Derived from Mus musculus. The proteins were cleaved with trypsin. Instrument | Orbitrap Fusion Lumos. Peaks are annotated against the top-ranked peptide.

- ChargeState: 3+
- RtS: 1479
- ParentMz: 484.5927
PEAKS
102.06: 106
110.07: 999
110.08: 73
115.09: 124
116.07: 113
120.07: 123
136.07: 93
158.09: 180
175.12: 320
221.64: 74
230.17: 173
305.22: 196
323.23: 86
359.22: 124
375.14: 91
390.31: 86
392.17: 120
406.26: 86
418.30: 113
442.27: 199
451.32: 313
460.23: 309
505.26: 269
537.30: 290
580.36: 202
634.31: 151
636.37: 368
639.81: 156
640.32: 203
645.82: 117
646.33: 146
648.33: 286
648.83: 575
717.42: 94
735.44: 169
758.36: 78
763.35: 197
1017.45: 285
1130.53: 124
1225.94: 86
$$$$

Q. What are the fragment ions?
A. 102.06 -> immonium E | 158.09 -> y1-NH3 | 175.12 -> y1 | 305.22 -> whole tag | 375.14 -> y3-NH3 | 390.31 -> a1 | 392.17 -> y3 | 418.30 -> b1 | 460.23 -> y7++ | 505.26 -> y4 | 634.31 -> y5 | 763.35 -> y6 | 1017.45 -> y8-NH3

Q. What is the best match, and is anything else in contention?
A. [TMTpro]-IDREELC[Carbamidomethyl]GR
Reliability: 99%
Other candidates: none